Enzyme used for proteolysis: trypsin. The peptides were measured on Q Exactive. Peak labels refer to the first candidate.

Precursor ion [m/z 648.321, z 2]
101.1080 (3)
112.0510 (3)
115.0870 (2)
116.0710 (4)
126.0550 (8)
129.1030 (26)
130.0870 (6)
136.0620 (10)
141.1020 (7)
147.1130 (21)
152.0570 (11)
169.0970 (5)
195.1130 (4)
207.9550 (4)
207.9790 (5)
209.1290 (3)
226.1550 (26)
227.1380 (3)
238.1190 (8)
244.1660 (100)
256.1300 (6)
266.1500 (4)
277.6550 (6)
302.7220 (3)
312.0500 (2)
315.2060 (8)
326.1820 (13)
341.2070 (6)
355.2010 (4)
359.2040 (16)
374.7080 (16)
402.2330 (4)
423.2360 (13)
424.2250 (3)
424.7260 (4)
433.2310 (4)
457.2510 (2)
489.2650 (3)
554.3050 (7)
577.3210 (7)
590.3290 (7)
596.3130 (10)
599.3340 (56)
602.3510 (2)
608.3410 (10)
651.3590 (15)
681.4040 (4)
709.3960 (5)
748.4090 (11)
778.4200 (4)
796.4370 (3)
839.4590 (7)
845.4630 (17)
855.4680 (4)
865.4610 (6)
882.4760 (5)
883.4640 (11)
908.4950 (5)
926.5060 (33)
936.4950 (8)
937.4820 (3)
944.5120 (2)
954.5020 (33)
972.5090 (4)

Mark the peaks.
101.1080 [K immonium], 129.1030 [y(1)-H2O], 130.0870 [y(1)-NH3], 141.1020 [PA-CO internal], 147.1130 [y(1)], 169.0970 [PA internal], 226.1550 [y(2)-H2O], 227.1380 [y(2)-NH3], 238.1190 [SAP-H2O internal], 244.1660 [y(2)], 256.1300 [SAP internal], 315.2060 [y(3)], 355.2010 [b(7)-H3PO4(2+)], 359.2040 [b(3)], 402.2330 [y(4)], 489.2650 [y(5)], 596.3130 [b(6)-H3PO4], 599.3340 [parent-H3PO4(2+)], 602.3510 [y(6)], 709.3960 [b(7)-H3PO4], 796.4370 [b(8)-H3PO4], 839.4590 [y(9)-H3PO4], 883.4640 [b(9)-H3PO4], 954.5020 [b(10)-H3PO4]

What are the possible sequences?
TTRPAS[Phospho]ISSAPK, 98%

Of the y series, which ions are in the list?
y1, y2, y3, y4, y5 and y6.

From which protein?
ELK domain-containing protein (NCU04826, Q7S6K9), residues 147 to 158.